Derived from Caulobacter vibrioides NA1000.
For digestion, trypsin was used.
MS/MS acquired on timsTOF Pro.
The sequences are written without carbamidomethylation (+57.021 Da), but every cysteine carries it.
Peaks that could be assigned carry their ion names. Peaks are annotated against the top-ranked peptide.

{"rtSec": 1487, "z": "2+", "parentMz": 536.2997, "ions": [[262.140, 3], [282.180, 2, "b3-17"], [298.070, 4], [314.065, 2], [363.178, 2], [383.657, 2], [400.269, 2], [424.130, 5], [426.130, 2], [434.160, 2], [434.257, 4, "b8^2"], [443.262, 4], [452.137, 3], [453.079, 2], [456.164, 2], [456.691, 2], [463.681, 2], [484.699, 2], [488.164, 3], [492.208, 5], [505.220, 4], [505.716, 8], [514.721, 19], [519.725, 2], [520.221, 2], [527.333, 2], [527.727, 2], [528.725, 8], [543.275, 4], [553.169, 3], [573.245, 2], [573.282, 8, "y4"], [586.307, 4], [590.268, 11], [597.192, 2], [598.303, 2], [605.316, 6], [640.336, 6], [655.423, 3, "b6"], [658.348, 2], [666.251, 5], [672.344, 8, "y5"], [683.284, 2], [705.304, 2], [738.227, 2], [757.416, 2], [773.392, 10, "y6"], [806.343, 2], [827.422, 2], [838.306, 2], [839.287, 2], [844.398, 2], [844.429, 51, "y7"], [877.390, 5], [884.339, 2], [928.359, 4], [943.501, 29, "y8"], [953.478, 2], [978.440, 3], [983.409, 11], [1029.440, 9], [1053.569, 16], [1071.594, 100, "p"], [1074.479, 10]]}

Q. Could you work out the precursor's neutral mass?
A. From (m/z − 1.00728) × 2 we get 1070.585 Da.

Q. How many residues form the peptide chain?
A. The peptide is 9 residues long.

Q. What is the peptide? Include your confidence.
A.
- KVATVRPDW (confident, 99%)

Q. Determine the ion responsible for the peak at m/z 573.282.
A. The annotation at m/z 573.282 is y4, which stands for the last 4 residues (RPDW), charge 1+.